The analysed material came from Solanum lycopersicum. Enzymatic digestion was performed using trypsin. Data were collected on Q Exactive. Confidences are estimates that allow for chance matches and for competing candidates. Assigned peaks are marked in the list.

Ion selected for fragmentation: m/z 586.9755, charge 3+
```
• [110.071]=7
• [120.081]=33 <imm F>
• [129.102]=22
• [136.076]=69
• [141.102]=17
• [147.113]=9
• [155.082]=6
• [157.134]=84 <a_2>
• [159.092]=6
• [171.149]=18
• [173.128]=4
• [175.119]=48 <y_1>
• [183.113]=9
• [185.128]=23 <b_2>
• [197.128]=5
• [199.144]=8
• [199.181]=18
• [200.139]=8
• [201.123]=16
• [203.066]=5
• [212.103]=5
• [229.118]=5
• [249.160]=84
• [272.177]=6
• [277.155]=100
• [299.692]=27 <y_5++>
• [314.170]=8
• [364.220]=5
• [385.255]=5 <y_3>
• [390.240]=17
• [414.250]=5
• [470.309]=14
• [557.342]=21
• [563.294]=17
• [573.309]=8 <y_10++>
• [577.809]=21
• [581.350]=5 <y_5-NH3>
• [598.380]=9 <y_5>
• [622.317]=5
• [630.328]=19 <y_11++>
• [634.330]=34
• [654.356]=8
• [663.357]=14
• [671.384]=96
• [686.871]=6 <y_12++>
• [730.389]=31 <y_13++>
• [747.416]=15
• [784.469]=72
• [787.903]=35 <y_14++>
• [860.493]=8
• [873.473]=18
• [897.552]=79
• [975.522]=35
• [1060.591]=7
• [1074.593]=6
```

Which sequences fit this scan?
  AIDSLNGFDLDGRPIR (secure, 99%)
Likely interfering peptide: VVDLLAPYQR/2 at m/z 587.33, with 199.144 (b_2) | 314.170 (b_3) | 563.294 (y_4) | 634.330 (y_5) | 747.416 (y_6) | 975.522 (y_8) | 1074.593 (y_9)